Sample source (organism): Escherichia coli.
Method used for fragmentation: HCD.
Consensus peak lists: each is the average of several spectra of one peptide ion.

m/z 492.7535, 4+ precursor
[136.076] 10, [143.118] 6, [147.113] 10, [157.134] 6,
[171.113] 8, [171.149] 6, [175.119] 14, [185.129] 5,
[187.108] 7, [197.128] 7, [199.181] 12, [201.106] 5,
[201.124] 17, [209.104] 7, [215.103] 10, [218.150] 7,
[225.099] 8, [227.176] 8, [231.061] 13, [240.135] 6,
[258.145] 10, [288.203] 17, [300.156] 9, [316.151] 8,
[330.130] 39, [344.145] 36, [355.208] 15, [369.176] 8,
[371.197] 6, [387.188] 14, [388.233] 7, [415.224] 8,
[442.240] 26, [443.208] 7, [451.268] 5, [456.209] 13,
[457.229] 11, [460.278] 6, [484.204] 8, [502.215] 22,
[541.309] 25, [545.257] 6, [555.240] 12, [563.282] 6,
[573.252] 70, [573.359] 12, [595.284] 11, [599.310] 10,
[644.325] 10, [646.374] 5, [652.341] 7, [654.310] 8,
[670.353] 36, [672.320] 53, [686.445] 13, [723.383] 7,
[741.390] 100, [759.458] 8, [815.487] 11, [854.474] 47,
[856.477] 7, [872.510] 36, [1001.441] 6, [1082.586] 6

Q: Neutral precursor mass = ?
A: Taking the proton mass 1.00728 off the m/z and then multiplying by 4 gives 1966.985 Da.

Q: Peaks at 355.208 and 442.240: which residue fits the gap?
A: The residue mass of serine (S) is 87.032, which matches the gap of 87.032.

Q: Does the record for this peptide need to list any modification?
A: No, nothing to report.

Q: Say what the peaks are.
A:
- internal AV-CO, 143.12
- y1, 147.11
- internal LA-CO, 157.13
- internal AV, 171.11
- internal LA, 185.13
- internal VS, 187.11
- internal LL-CO, 199.18
- y2-NH3, 201.12
- internal HA, 209.10
- internal VD, 215.10
- y2, 218.15
- internal SH, 225.10
- internal LL, 227.18
- internal DD, 231.06
- b2-H2O, 240.14
- b2, 258.15
- internal AEV, 300.16
- internal EVS, 316.15
- internal VDD, 330.13
- internal DDL, 344.15
- y3, 355.21
- b3-H2O, 369.18
- y7²⁺, 371.20
- b3, 387.19
- y4, 442.24
- internal VDDL, 443.21
- internal DDLL, 457.23
- b4-H2O, 484.20
- b4, 502.22
- y5, 541.31
- a5, 545.26
- b5-H2O, 555.24
- b5, 573.25
- y11²⁺, 599.31
- a6, 644.33
- y6-H2O, 652.34
- b6-H2O, 654.31
- y6, 670.35
- b6, 672.32
- y7-H2O, 723.38
- y7, 741.39
- y8, 854.47
- b9, 1001.44
- y10, 1082.59

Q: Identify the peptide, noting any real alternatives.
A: KEEDAVVDDLLAEVSHAK (99%)

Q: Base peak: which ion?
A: That's y7 at m/z 741.390, in other words the last 7 residues (AEVSHAK), charge 1+.

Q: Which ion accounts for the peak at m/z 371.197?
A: The peak at m/z 371.197 is y7²⁺: the last 7 residues (AEVSHAK), charge 2+.

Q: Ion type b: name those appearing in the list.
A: b2, b3, b4, b5, b6 and b9.

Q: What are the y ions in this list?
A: y1, y2, y3, y4, y5, y6, y7, y8, y10 and y11.